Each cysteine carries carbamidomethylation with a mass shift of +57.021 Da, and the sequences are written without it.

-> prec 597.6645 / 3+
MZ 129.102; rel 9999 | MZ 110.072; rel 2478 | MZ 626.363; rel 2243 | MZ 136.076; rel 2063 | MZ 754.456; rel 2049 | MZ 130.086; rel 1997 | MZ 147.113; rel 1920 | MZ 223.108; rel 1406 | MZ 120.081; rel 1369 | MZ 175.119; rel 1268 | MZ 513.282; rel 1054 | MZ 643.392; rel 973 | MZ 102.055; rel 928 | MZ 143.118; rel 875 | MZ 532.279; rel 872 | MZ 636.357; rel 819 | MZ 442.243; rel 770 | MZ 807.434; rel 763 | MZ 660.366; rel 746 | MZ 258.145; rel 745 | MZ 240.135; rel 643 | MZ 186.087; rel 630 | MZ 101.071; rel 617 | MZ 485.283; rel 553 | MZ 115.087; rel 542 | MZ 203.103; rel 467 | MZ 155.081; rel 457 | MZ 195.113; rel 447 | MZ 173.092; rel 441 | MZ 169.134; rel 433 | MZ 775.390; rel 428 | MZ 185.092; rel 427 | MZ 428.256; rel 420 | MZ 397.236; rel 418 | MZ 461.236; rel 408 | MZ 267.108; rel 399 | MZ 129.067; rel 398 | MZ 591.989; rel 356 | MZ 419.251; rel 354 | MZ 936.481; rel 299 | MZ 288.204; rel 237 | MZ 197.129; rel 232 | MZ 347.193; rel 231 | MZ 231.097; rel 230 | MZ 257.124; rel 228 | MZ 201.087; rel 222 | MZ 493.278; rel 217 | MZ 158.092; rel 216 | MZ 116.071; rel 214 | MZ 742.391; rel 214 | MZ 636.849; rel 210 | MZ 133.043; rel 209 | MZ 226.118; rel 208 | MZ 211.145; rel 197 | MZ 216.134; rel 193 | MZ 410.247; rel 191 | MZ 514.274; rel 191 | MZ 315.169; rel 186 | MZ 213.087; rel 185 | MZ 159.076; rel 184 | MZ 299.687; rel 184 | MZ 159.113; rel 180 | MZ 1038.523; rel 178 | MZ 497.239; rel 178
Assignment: AVRDALKTEFKANAEK
Confidence: 99%
Other candidates: none close
Formula: C78H131N23O25; Calculated monoisotopic mass: 1789.9686 Da; Backbone bonds with an ion: 11 of 15; Protein match: ATP synthase F(1) complex subunit epsilon, mitochondrial (ATP5F1E, P56381); Taxon: Homo sapiens
Interpreted peaks: [(102.06, "immonium E"), (120.08, "immonium F"), (129.10, "y1-H2O+"), (130.09, "y1-NH3+"), (143.12, "a2+"), (147.11, "y1+"), (257.12, "int. ANA"), (258.15, "y2-H2O+"), (347.19, "y3+"), (419.25, "b8-H2O++"), (428.26, "b8++"), (442.24, "b4+"), (461.24, "y4+"), (485.28, "a5+"), (513.28, "b5+"), (532.28, "y5+"), (591.99, "p-NH3+++"), (626.36, "b6+"), (660.37, "y6+"), (754.46, "b7+"), (807.43, "y7+"), (936.48, "y8+")]

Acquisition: Origin (species): Homo sapiens. Recorded for this sample: material: peripheral blood mononuclear cells; treatment: inflammatory stimulation; extract: cytoplasmic protein fraction; method: Q Exactive, shotgun LC-MS/MS. The proteins had been digested by trypsin. MS2 fragmentation method: HCD.